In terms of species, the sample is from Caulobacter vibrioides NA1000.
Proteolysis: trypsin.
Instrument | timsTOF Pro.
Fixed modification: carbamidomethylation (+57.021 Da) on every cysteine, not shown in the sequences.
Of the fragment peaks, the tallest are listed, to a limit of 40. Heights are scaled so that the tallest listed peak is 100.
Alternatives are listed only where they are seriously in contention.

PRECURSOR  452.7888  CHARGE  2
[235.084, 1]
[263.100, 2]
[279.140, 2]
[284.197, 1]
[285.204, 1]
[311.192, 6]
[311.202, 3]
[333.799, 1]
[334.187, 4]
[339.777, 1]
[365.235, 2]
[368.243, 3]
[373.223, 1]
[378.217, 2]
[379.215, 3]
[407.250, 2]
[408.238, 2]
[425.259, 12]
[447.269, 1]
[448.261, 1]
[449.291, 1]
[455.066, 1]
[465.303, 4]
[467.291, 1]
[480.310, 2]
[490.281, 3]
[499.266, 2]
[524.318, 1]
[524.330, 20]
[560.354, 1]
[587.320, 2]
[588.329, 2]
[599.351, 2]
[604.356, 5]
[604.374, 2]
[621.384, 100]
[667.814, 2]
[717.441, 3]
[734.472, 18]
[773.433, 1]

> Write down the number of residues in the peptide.
Number of residues: 8.

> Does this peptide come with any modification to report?
Modifications to report: none.

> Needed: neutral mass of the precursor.
903.563 Da, obtained as 2 × (m/z − 1.00728).

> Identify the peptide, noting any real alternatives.
AVLPVHLR, high

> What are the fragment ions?
425.259 y3, 524.330 y4, 621.384 y5, 311.192 y5²⁺, 734.472 y6, 284.197 b3, 480.310 b5, 407.250 y3-H2O, 408.238 y3-NH3, 604.356 y5-NH3, 717.441 y6-NH3, 334.187 internal PVH, 447.269 internal LPVH

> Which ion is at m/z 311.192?
m/z 311.192: y5²⁺, the last 5 residues (PVHLR), charge 2+.

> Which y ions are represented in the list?
y3, y4, y5 and y6.